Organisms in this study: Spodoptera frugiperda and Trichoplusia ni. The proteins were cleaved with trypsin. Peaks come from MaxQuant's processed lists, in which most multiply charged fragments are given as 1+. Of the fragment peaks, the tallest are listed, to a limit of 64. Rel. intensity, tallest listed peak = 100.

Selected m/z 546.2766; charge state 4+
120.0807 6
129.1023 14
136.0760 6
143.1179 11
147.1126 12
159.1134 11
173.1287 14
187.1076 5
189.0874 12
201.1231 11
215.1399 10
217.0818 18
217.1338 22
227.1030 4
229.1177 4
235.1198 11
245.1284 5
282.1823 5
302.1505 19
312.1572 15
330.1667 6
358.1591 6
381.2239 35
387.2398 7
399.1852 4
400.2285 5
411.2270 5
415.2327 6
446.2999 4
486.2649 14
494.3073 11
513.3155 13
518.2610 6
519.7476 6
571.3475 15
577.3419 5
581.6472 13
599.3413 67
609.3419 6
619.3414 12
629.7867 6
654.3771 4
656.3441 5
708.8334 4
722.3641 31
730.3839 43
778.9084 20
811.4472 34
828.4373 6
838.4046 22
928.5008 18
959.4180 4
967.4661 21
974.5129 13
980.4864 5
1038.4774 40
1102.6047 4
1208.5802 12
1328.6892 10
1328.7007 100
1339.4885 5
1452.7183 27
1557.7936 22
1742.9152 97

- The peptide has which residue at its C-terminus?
  K (lysine).

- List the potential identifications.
  KIDELMPFGIAENDDLPHK, 99%

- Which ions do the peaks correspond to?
  120.0807: immonium F; 129.1023: y1-H2O; 147.1126: y1; 235.1198: b4-NH3^2; 302.1505: internal PFG; 358.1591: internal IDE; 381.2239: y3; 415.2327: internal PFGI; 486.2649: b4; 494.3073: y4; 519.7476: y9^2; 571.3475: a5; 599.3413: b5; 609.3419: y5; 730.3839: b6; 838.4046: y7; 967.4661: y8; 974.5129: b8; 1038.4774: y9; 1208.5802: y11; 1452.7183: y13

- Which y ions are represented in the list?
  y1, y3, y4, y5, y7, y8, y9, y11 and y13.